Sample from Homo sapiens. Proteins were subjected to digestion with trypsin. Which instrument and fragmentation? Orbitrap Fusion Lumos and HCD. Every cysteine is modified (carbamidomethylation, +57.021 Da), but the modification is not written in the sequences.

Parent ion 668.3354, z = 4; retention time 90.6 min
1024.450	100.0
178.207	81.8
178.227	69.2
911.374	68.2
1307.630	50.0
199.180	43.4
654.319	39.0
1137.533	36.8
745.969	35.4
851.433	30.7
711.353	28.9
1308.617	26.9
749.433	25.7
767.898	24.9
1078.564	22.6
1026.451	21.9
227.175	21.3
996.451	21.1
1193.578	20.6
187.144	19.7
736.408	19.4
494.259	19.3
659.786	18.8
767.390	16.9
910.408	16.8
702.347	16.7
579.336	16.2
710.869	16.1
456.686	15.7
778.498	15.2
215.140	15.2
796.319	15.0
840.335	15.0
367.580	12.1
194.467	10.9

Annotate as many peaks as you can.
y4 at 494.259; y5 at 736.408; y6 at 851.433; y8 at 1078.564; y9 at 1193.578; y10 at 1307.630; y10^2 at 654.319; y11^2 at 710.869; y12^2 at 767.390; b7 at 911.374; b8 at 1024.450; b9 at 1137.533; y11-17^2 at 702.347; internal LI-28 at 199.180; internal LI at 227.175; y12^2+i at 767.898

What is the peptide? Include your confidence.
AYNHYFDLIIINDNLDK[GG]AFEK (confident, 98%)

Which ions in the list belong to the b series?
b7, b8 and b9.

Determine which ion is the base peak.
m/z: 1024.450 | Ion: b8 | Description: the first 8 residues (AYNHYFDL), charge 1+